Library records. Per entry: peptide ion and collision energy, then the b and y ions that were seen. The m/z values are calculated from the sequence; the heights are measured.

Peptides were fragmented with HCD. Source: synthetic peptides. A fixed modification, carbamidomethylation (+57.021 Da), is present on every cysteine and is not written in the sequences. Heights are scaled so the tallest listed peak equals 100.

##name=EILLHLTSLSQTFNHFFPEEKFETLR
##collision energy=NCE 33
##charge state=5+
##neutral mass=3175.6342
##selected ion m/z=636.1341
m/z (Th);abundance;annotation
175.119;15;y1
243.134;67;b2
288.203;3;y2
303.684;7;b5++
333.184;5;y5++
356.218;9;b3
360.226;4;b6++
389.251;21;y3
397.232;21;y6++
410.750;3;b7++
454.266;2;b8++
461.753;22;y7++
469.302;3;b4
518.293;39;y4
527.268;9;y12+++
565.283;5;y13+++
574.801;45;y9++
606.361;24;b5
614.305;7;y14+++
647.988;13;y15+++
648.335;32;y10++
665.362;100;y5
690.674;3;y16+++
719.445;7;b6
719.685;13;y17+++
721.869;13;y11++
757.380;5;y18+++
786.390;9;y19+++
790.399;15;y12++
793.457;19;y6
820.073;11;y20+++
847.420;13;y13++
857.767;5;y21+++
867.962;2;b15++
903.454;5;y22+++
907.525;7;b8
920.954;11;y14++
922.499;16;y7
941.497;4;b16++
971.478;20;y15++
1035.508;5;y16++
1051.542;8;y8
1079.024;19;y17++
1135.566;4;y18++
1148.595;28;y9
1179.082;4;y19++
1229.605;4;y20++
1295.663;11;y10
1442.731;5;y11

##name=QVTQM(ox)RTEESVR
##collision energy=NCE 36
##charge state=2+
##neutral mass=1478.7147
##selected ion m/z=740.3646
m/z (Th);abundance;annotation
175.119;100;y1
228.134;28;b2
329.182;11;b3
361.219;65;y3
438.730;10;y7++
490.262;45;y4
619.305;12;y5
720.352;35;y6
1119.510;10;b9

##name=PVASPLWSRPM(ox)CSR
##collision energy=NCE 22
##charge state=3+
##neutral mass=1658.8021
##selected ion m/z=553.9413
m/z (Th);abundance;annotation
197.128;20;b2
268.166;7;b3
355.198;6;b4
455.205;1;y7++
604.787;1;y9++
653.313;22;y10++
696.829;17;y11++
732.348;100;y12++
781.882;15;y13++

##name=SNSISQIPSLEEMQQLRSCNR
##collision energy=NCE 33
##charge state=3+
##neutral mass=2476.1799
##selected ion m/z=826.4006
m/z (Th);abundance;annotation
175.119;5;y1
202.082;15;b2
289.114;13;b3
289.162;1;y2
402.198;2;b4
489.230;2;b5
531.267;1;y8++
536.225;3;y4
596.787;3;y9++
617.289;2;b6
661.309;4;y10++
725.830;1;y11++
730.373;2;b7
782.372;1;y12++
825.888;3;y13++
827.426;13;b8
874.414;100;y14++
930.956;17;y15++
994.986;10;y16++
1038.502;47;y17++
1095.020;7;b19++
1095.044;7;y18++
1138.560;6;y19++

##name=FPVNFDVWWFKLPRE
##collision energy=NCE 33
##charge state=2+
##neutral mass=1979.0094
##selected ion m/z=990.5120
m/z (Th);abundance;annotation
148.060;2;y1
245.128;76;b2
304.162;4;y2
344.197;21;b3
401.214;96;y3
458.240;42;b4
488.274;3;y7++
514.298;59;y4
581.314;4;y8++
605.308;8;b5
630.848;4;y9++
642.393;40;y5
688.362;4;y10++
720.335;30;b6
761.896;5;y11++
789.462;65;y6
818.917;27;y12++
819.404;22;b7
868.451;8;y13++
916.978;45;y14++
916.985;45;b14++
975.541;78;y7
1005.483;6;b8
1161.620;100;y8
1191.562;4;b9
1260.689;52;y9
1375.716;52;y10
1522.784;30;y11
1579.810;5;b12
1636.827;43;y12
1735.896;23;y13
1832.948;2;y14
1832.964;2;b14